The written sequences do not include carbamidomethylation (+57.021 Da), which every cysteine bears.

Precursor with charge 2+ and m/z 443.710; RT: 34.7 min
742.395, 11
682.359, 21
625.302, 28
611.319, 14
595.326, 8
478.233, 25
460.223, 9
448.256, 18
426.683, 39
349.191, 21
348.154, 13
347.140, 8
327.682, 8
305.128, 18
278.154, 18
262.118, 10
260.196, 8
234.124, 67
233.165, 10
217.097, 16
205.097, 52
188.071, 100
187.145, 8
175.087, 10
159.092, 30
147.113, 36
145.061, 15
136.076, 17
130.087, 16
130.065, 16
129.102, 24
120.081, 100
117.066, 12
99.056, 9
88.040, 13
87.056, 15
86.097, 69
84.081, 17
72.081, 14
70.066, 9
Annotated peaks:
147.11	y1
278.15	y2
349.19	y3
478.23	y4
625.30	y5
262.12	b2
129.10	y1-H2O
130.09	y1-NH3
460.22	y4-H2O
87.06	a1
234.12	a2
348.15	int. FEA
84.08	Imm-K-NH3
120.08	Imm-F
Hits:
- NFFEAMK (confidence 0.99)
Intensity explained: 42%
Bond coverage: 5 of 6
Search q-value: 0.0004
Protein: Major facilitator superfamily (MFS) profile domain-containing protein (PSYICH_LOCUS11825, A0A9P0D9D0)
Protein positions: 234-240
Protein's organism: Psylliodes chrysocephalus
Measured neutral mass: 885.405 Da

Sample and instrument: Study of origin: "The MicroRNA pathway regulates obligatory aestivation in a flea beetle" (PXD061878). Species of origin: Psylliodes chrysocephalus. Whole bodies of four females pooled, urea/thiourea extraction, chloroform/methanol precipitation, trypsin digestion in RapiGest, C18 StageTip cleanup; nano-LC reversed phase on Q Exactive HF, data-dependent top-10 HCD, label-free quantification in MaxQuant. Experimental condition: material: whole body, adult females (pool of 4). Cleavage enzyme: trypsin. Precursor fragmentation: HCD.